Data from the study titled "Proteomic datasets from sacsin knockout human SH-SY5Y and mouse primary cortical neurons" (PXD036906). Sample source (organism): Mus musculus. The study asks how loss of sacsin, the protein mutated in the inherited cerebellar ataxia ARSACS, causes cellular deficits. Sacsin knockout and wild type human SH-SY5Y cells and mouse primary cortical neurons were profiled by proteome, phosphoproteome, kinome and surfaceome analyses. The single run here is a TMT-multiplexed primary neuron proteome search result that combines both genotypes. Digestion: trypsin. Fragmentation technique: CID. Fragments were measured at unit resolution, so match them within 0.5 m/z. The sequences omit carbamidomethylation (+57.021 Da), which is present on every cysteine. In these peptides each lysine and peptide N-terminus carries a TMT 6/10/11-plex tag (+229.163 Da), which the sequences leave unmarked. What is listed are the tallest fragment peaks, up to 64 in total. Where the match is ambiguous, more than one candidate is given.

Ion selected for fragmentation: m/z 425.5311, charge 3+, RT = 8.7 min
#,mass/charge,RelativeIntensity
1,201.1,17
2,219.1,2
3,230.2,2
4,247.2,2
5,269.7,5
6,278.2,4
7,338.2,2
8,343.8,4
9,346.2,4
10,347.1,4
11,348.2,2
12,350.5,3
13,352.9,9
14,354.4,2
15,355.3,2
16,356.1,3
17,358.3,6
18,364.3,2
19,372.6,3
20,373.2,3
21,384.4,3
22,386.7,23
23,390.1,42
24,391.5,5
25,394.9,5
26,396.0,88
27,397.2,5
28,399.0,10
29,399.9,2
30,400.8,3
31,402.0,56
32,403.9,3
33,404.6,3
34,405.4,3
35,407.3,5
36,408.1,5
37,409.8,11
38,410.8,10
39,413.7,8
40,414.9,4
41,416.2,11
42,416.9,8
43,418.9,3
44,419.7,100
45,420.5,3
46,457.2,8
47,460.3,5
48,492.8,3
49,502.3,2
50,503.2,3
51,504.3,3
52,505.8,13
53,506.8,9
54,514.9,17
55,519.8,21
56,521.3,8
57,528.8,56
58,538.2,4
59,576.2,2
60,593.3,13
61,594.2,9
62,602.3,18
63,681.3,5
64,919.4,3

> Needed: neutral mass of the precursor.
It is 1273.571 Da, since (m/z − 1.00728) × 3 gives that value.

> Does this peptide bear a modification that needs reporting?
No modifications to list.

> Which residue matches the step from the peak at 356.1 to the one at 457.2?
Gap: 101.1 | Match: threonine (T) | Residue mass: 101.0

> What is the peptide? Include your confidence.
  QYCHTHEA (99%)

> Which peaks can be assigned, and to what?
419.7 [prec-H2O³⁺]; 396.0 [b7³⁺]; 528.8 [b6²⁺]; 519.8 [b6-H2O²⁺]; 201.1 [y2-H2O]; 593.3 [b7²⁺]; 409.8 [b4²⁺]; 352.9 [b6³⁺]; 521.3 [b2]; 457.2 [y4]; 358.3 [b1]; 460.3 [b5²⁺]; 681.3 [b3]; 919.4 [b5]; 356.1 [y3]; 219.1 [y2]

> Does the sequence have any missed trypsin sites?
It has none.

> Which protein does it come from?
C-type lectin domain family 2 member L (Clec2l, P0C7M9), residues 123 to 130.

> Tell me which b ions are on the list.
b1, b2, b3, b4, b5, b6 and b7.

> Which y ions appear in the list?
y2, y3 and y4.